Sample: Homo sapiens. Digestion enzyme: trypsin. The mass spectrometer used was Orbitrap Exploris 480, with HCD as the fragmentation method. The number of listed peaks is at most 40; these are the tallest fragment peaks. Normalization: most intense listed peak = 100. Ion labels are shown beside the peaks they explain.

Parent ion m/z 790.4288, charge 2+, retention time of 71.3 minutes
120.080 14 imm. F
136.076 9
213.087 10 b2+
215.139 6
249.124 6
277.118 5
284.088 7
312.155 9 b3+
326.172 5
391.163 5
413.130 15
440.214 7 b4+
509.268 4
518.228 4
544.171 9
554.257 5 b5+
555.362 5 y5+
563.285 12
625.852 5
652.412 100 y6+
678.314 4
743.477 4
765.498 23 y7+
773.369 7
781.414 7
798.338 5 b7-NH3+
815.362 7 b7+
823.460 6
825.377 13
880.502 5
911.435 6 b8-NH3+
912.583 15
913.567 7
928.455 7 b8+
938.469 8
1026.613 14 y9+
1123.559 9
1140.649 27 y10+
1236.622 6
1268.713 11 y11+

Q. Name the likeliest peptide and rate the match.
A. DPVQNNFIPPIVAR
Conf.: confident
Other candidates: none

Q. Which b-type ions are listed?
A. b2, b3, b4, b5, b7 and b8.

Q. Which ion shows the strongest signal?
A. m/z 652.412 is labelled y6+, which refers to the last 6 residues (PPIVAR), charge 1+.

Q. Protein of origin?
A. Discoidin, CUB and LCCL domain-containing protein 1 (DCBLD1, Q8N8Z6), residues 377 to 390.

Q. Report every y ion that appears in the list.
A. y5, y6, y7, y9, y10 and y11.